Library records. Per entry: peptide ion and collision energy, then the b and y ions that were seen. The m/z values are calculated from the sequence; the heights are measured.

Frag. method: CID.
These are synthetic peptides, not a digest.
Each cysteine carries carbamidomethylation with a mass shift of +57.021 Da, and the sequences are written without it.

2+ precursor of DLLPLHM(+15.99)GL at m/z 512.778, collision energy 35
229.118; 32 = b2
342.202; 42 = b3
398.723; 20 = y7^2
439.255; 1 = b4
447.231; 6 = b8^2
455.265; 2 = y8^2
473.218; 3 = y4
683.354; 100 = y6
796.439; 13 = y7

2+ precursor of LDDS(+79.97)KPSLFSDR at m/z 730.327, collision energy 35
229.118; 23 = b2
290.146; 2 = y2
344.145; 6 = b3
362.685; 1 = y6^2
368.649; 5 = b6^2
377.178; 9 = y3
411.211; 6 = y7^2
412.165; 2 = b7^2
468.707; 2 = b8^2
475.259; 2 = y8^2
511.144; 2 = b4
524.246; 23 = y4
542.242; 34 = b9^2
558.758; 15 = y9^2
585.758; 3 = b10^2
616.271; 11 = y10^2
637.330; 47 = y5
639.239; 14 = b5
643.271; 5 = b11^2
724.362; 3 = y6
821.415; 100 = y7
823.323; 2 = b7
936.407; 6 = b8
949.510; 6 = y8
1083.476; 4 = b9
1116.509; 2 = y9
1285.535; 5 = b11

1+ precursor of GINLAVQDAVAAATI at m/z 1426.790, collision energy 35
469.277; 1 = b5
568.345; 2 = b6
811.431; 5 = b8
859.452; 2 = y9
882.468; 9 = b9
981.536; 28 = b10
1052.573; 28 = b11
1123.611; 61 = b12
1194.648; 100 = b13
1295.695; 75 = b14

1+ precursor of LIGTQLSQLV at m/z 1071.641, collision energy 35
513.303; 8 = b5
559.345; 2 = y5
626.387; 9 = b6
687.404; 4 = y6
713.419; 8 = b7
788.451; 2 = y7
841.478; 50 = b8
845.473; 8 = y8
954.562; 100 = b9
958.557; 2 = y9

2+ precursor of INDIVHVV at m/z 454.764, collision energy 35
217.155; 11 = y2
228.134; 36 = b2
341.200; 2 = y6^2
343.161; 35 = b3
346.690; 7 = b6^2
354.214; 30 = y3
396.224; 25 = b7^2
398.222; 5 = y7^2
555.314; 6 = b5
566.366; 24 = y5
681.393; 100 = y6
692.373; 20 = b6
791.441; 9 = b7
795.436; 32 = y7

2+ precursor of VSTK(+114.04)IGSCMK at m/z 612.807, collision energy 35
187.108; 1 = b2
278.153; 3 = y2
288.155; 1 = b3
291.622; 2 = y5^2
438.184; 8 = y3
469.233; 18 = y7^2
474.234; 4 = b8^2
519.757; 98 = y8^2
525.216; 40 = y4
530.293; 22 = b4
539.755; 5 = b9^2
563.273; 29 = y9^2
582.237; 100 = y5
643.377; 43 = b5
695.321; 62 = y6
700.399; 10 = b6
787.431; 6 = b7
937.459; 10 = y7
947.461; 5 = b8
1038.507; 7 = y8
1078.502; 10 = b9
1125.539; 2 = y9

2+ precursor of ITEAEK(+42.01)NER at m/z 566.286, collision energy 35
175.119; 5 = y1
215.139; 25 = b2
304.162; 11 = y2
344.182; 7 = b3
359.180; 4 = y5^2
394.698; 3 = y6^2
415.219; 16 = b4
418.204; 43 = y3
459.220; 39 = y7^2
509.744; 53 = y8^2
544.261; 23 = b5
588.310; 51 = y4
714.367; 17 = b6
717.353; 61 = y5
788.390; 74 = y6
828.410; 4 = b7
917.432; 100 = y7
957.452; 10 = b8
1018.480; 13 = y8

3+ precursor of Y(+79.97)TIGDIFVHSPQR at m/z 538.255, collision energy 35
175.119; 1 = y1
244.135; 3 = y4^2
312.664; 3 = y5^2
345.085; 14 = b2
362.198; 3 = y6^2
400.230; 24 = y3
435.733; 20 = y7^2
458.169; 7 = b3
487.262; 3 = y4
492.275; 17 = y8^2
515.190; 6 = b4
549.788; 12 = y9^2
578.299; 100 = y10^2
624.321; 2 = y5
630.217; 4 = b5
634.841; 56 = y11^2
685.365; 4 = y12^2
719.824; 2 = b12^2
743.301; 4 = b6
890.370; 2 = b7

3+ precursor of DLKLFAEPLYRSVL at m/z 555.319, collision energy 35
229.118; 5 = b2
318.202; 1 = y3
344.705; 5 = b6^2
357.213; 1 = b3
409.226; 15 = b7^2
424.255; 100 = y7^2
457.753; 17 = b8^2
470.297; 2 = b4
474.303; 7 = y4
488.777; 10 = y8^2
514.295; 15 = b9^2
524.295; 7 = y9^2
595.826; 4 = b10^2
617.366; 4 = b5
637.367; 18 = y5
654.372; 2 = y11^2
673.877; 6 = b11^2
688.403; 5 = b6
717.393; 7 = b12^2
718.419; 6 = y12^2
750.451; 5 = y6
766.927; 90 = b13^2
817.445; 40 = b7
847.504; 16 = y7

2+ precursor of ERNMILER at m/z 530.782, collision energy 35
175.119; 12 = y1
286.151; 4 = b2
304.162; 4 = y2
400.194; 6 = b3
417.246; 11 = y3
466.261; 100 = y7^2
644.318; 7 = b5
661.370; 6 = y5
757.403; 11 = b6
775.413; 15 = y6
886.445; 27 = b7

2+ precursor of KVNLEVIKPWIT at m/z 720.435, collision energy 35
228.171; 3 = b2
342.214; 4 = b3
398.750; 3 = b7^2
419.229; 1 = y3
428.768; 2 = y7^2
455.298; 9 = b4
511.324; 2 = b9^2
516.282; 35 = y4
549.832; 2 = y9^2
584.340; 19 = b5
604.364; 12 = b10^2
606.853; 1 = y10^2
644.377; 34 = y5
656.387; 2 = y11^2
660.906; 30 = b11^2
683.409; 34 = b6
757.461; 23 = y6
796.493; 100 = b7
856.529; 23 = y7
924.588; 58 = b8
985.572; 23 = y8
1021.640; 3 = b9
1098.656; 7 = y9
1207.720; 6 = b10
1212.699; 19 = y10
1311.767; 11 = y11
1320.804; 1 = b11

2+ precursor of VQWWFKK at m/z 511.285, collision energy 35
147.113; 2 = y1
228.134; 25 = b2
275.208; 3 = y2
397.721; 3 = y5^2
414.214; 7 = b3
422.276; 7 = y3
461.750; 22 = y6^2
600.293; 4 = b4
608.355; 19 = y4
747.361; 6 = b5
794.435; 100 = y5
875.456; 2 = b6
922.493; 3 = y6